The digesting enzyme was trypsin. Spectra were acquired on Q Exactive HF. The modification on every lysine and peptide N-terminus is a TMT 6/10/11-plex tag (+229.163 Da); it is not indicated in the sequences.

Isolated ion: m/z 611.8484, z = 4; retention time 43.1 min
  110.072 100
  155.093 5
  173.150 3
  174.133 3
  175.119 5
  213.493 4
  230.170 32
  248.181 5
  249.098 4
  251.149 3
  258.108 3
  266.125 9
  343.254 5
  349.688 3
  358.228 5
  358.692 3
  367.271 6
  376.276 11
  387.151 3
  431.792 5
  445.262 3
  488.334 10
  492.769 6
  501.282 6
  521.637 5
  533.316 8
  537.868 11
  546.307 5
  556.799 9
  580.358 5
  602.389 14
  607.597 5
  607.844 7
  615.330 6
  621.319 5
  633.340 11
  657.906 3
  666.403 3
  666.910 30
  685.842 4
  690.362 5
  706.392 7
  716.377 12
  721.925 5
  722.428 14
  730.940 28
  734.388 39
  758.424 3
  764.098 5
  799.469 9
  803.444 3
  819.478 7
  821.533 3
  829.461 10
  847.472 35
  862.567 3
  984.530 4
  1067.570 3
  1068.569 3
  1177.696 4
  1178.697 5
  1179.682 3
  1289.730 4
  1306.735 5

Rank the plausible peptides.
QSTSTLHQEEVLEKK
Est. probability: 99%

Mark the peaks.
imm H (110.072) | intact tag (230.170) | internal LH (251.149) | internal QE (258.108) | internal HQ (266.125) | b1 (358.228) | y2^2 (367.271) | y1 (376.276) | internal QEE (387.151) | y3^2 (431.792) | b2 (445.262) | y4^2 (488.334) | b7^2 (492.769) | y9^3 (533.316) | y5^2 (537.868) | b3 (546.307) | b8^2 (556.799) | y6^2 (602.389) | prec-NH3^4 (607.597) | prec-NH3^4 13C (607.844) | b4-H2O (615.330) | b9^2 (621.319) | b4 (633.340) | y7-H2O^2 (657.906) | y7^2 (666.910) | b10^2 (685.842) | a5 (706.392) | b5-H2O (716.377) | y8-NH3^2 (722.428) | y8^2 (730.940) | b5 (734.388) | y9^2 (799.469) | a6 (819.478) | b6-H2O (829.461) | b6 (847.472) | b7 (984.530)

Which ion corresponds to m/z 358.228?
Assignment for m/z 358.228: b1, i.e. the first residue (Q), charge 1+.